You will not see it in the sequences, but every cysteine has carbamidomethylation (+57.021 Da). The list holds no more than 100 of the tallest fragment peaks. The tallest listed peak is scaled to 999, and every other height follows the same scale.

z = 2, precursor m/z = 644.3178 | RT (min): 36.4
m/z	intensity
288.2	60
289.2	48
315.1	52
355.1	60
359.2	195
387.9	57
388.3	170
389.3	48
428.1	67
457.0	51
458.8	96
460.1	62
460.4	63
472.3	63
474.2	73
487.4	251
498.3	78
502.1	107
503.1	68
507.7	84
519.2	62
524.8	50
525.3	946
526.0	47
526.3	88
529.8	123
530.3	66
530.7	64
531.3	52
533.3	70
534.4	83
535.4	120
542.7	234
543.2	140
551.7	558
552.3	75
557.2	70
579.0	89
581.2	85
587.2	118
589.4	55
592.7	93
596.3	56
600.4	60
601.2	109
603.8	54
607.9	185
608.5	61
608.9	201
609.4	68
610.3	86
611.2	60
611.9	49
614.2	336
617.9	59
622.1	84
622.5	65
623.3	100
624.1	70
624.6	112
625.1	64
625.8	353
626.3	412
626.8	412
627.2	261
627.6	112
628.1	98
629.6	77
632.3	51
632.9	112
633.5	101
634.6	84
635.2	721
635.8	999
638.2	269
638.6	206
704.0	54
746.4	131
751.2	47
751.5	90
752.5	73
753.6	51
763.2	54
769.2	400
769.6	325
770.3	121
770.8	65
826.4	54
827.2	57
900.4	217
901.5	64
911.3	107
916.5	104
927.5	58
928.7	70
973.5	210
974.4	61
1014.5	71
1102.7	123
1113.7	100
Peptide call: ANEGFMIHNVR
How sure: secure
Mods: none | Precursor mass error: +1.6 ppm | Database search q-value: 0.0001 | Observed mass: 1286.621 Da
Fragment assignments: y4 525.3 | prec-H2O++ 635.2 | y9++ 551.7 | y6 769.2 | y8++ 487.4 | b8 900.4 | y8 973.5 | y5 638.6 | y10++ 608.9 | y3 388.3 | b7-NH3 746.4 | y9 1102.7 | y7 916.5 | b10 1113.7 | y7++ 458.8 | b9 1014.5 | b8 isotope 901.5 | b5 519.2 | y8 isotope 974.4 | b4-NH3 355.1 | b3 315.1 | b6-H2O 632.3 | y3 isotope 389.3

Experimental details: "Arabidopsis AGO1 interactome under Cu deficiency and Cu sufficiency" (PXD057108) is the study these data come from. Sample source (organism): Arabidopsis thaliana. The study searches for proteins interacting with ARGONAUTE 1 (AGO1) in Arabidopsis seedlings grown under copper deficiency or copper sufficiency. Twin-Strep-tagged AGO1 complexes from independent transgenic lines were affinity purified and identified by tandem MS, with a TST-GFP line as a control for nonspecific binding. enzyme=trypsin. The instrument in this experiment was Orbitrap Fusion; ions were fragmented by CID. Fragment tolerance: 0.5 m/z.